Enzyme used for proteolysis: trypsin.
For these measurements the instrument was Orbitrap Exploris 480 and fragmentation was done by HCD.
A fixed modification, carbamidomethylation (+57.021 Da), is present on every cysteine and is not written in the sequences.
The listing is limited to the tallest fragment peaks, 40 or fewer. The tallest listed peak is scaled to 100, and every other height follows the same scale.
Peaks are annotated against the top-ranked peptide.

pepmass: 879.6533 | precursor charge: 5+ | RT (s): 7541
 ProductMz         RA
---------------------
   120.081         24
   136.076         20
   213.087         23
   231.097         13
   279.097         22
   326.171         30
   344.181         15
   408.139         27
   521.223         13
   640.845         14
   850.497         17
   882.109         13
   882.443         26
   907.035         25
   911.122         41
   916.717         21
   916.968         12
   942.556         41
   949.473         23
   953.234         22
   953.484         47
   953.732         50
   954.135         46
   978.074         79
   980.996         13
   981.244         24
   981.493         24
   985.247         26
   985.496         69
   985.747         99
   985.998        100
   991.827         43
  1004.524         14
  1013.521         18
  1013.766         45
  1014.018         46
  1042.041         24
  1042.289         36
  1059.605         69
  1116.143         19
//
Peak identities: y8 (1004.524), y22 3+ (882.109), y23 3+ (911.122), y24 3+ (954.135), y25 3+ (991.827), b2 (231.097), b3 (344.181), b2-H2O (213.087), b3-H2O (326.171), F immonium (120.081), Y immonium (136.076), y22 3+ 13C (882.443)
Candidate: ETLIQFLRCFLLESNSSSVRWQAHCLTLHIYRNSSK
Match confidence: 60%